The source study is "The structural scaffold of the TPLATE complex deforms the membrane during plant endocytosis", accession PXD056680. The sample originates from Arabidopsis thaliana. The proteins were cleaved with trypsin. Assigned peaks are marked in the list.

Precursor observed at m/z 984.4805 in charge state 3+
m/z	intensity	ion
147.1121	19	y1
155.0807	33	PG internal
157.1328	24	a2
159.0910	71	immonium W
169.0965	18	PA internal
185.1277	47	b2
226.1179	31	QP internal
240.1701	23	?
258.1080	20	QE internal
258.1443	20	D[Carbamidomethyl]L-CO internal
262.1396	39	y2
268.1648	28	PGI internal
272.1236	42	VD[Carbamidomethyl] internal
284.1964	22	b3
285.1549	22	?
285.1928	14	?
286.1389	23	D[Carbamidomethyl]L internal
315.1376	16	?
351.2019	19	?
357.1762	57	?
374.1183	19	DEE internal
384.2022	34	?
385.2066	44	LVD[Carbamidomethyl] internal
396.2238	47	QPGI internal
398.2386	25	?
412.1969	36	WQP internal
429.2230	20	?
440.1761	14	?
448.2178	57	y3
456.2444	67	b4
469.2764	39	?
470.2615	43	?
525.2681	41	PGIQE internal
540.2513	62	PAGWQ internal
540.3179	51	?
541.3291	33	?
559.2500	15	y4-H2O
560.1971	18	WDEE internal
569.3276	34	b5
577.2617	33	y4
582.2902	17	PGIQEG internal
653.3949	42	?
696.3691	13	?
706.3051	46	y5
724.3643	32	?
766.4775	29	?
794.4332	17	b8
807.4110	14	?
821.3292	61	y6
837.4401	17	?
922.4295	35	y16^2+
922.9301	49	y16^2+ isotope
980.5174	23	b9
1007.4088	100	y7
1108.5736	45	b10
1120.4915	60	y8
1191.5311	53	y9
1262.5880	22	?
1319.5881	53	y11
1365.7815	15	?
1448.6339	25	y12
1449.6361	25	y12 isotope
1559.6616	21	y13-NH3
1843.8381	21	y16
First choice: ALVD[Carbamidomethyl]LPAGWQPGIQEGAALWDEEWDK [90%]
Monoisotopic mass: 2950.4137 Da
Precursor error: +2.0 ppm